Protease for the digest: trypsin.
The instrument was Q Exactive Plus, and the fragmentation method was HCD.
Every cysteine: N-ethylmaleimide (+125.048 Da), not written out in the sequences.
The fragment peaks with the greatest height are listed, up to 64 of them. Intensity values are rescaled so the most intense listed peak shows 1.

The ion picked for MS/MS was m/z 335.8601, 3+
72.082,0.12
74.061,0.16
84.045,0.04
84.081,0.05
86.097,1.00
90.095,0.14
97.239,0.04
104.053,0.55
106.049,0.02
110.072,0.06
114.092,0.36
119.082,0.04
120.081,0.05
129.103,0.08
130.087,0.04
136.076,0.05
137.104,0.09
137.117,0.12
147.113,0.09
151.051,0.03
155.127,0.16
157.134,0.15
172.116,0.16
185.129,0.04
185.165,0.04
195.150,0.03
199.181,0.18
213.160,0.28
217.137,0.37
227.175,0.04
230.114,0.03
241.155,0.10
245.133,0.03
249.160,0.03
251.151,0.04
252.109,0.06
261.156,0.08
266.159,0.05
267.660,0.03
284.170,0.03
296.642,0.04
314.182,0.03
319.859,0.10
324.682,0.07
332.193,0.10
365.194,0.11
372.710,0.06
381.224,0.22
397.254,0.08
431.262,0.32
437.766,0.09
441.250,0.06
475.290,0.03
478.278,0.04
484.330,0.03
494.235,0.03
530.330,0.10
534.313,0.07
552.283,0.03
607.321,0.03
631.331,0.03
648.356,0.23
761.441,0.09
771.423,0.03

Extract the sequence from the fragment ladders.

The precursor, m/z 335.8601 with charge state 3+, has neutral mass 1004.558 Da.

The y-ion series, read from the C-terminus, with a start of 19.018 (water plus a proton):
y1 155.127: +136.109 = K(+8.01)
y2 284.170: +129.043 = E
y3 397.254: +113.084 = L/I
y4 534.313: +137.059 = H
y5 648.356: +114.043 = N
y6 761.441: +113.085 = L/I
Whole peptide (MH+) minus the last y ion: 244.12 = a gap that could be F + P, or L/I + M

What the steps support is [244.12 Da]LNHLEK[+8.0142]; they leave the rest open. Leu and Ile weigh the same, so both are written L.

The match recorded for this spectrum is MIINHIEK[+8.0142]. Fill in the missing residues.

MI accounts for the 244.12 gap (calc. 244.125).
Total: 1004.557 Da calculated, 1004.558 Da from the precursor.

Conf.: 99%
Explained peaks: 84.045: immonium E-H2O | 86.097: immonium L/I | 104.053: immonium M | 110.072: immonium H | 137.117: y1-H2O | 155.127: y1 | 199.181: int. II-CO | 217.137: a2 | 227.175: int. II | 245.133: b2 | 251.151: int. HI | 252.109: int. NH | 266.159: y2-H2O | 267.660: y4^2 | 284.170: y2 | 324.682: y5^2 | 365.194: int. INH | 372.710: y6-NH3^2 | 381.224: y6^2 | 397.254: y3 | 437.766: y7^2 | 478.278: int. IINH | 494.235: int. NHIE | 534.313: y4 | 631.331: y5-NH3 | 648.356: y5 | 761.441: y6